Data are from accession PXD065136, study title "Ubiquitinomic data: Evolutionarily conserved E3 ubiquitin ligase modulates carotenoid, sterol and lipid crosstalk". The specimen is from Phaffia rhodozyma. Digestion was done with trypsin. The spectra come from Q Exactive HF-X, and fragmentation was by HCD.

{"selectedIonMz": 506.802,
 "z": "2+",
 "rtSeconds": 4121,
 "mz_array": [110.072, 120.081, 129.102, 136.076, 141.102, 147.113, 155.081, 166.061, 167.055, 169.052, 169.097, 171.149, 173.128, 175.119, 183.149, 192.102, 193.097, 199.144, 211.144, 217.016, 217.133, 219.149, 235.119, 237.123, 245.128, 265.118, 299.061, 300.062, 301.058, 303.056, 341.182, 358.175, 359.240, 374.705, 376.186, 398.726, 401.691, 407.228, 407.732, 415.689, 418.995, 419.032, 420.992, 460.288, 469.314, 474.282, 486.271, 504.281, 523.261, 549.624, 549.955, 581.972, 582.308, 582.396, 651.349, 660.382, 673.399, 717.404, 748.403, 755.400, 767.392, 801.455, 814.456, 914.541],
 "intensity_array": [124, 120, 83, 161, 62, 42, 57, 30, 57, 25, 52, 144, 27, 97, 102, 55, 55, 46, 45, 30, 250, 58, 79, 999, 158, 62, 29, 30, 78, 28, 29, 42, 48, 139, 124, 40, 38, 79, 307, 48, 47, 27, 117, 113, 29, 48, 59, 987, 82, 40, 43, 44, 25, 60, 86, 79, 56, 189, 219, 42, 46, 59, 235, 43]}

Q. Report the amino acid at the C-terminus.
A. Arginine (R)

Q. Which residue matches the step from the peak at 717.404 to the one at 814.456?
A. A residue mass of 97.053, that of proline (P), matches the observed gap of 97.052.

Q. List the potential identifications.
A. VVPGSVIWR
Confidence: very strong

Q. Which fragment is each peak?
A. 171.149 a2+, 175.119 y1+, 199.144 b2+, 398.726 y7-H2O++, 407.732 y7++, 474.282 y3+, 660.382 y5+, 717.404 y6+, 814.456 y7+
Likely interfering peptide: TYPFPPYK (2+, m/z 506.76): 147.113 y1+, 265.118 b2+, 407.228 y3+, 504.281 y4+, 651.349 y5+, 748.403 y6+